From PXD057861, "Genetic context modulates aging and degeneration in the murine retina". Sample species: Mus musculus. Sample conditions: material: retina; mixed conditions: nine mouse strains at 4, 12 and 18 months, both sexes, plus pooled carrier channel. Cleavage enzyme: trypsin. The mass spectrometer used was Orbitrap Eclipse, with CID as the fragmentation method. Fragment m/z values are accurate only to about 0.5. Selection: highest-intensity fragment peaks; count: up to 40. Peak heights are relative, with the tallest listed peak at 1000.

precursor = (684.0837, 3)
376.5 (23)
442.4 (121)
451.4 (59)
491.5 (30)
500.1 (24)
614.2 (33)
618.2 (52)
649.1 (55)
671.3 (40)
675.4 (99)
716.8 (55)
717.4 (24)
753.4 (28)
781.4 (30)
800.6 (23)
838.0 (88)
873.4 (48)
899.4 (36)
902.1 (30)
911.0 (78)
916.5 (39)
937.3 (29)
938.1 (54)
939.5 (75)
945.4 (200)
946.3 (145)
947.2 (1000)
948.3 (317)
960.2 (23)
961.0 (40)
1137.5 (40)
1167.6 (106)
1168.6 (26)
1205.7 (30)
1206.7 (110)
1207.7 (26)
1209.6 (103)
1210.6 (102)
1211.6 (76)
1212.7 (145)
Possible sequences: {"[TMTpro]-AIEGTYIDK[TMTpro]K[TMTpro]": 0.99}
Mods: a TMTpro tag on the N-terminus, a TMTpro tag on K9 and a TMTpro tag on K10; Formula: C75[13C]21H159N15[15N]6O26; Monoisotopic mass: 2049.2292 Da; Mass error: +0.0 ppm; Intensity explained: 20%; Backbone bonds with an ion: 7 of 9; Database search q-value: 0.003; Measured neutral mass: 2049.229 Da
Peaks accounted for:
376.5 (23) <n/a>
442.4 (121) <y_2²⁺>
451.4 (59) <y_1>
491.5 (30) <n/a>
500.1 (24) <n/a>
614.2 (33) <n/a>
618.2 (52) <b_3>
649.1 (55) <n/a>
671.3 (40) <n/a>
675.4 (99) <b_4>
716.8 (55) <y_7²⁺>
717.4 (24) <n/a>
753.4 (28) <n/a>
781.4 (30) <y_8²⁺>
800.6 (23) <b_9²⁺>
838.0 (88) <y_9²⁺>
873.4 (48) <n/a>
899.4 (36) <n/a>
902.1 (30) <n/a>
911.0 (78) <n/a>
916.5 (39) <n/a>
937.3 (29) <n/a>
938.1 (54) <n/a>
939.5 (75) <b_6>
945.4 (200) <n/a>
946.3 (145) <n/a>
947.2 (1000) <n/a>
948.3 (317) <n/a>
960.2 (23) <n/a>
961.0 (40) <n/a>
1137.5 (40) <n/a>
1167.6 (106) <b_8>
1168.6 (26) <b_8 M+1>
1205.7 (30) <n/a>
1206.7 (110) <n/a>
1207.7 (26) <n/a>
1209.6 (103) <n/a>
1210.6 (102) <n/a>
1211.6 (76) <n/a>
1212.7 (145) <n/a>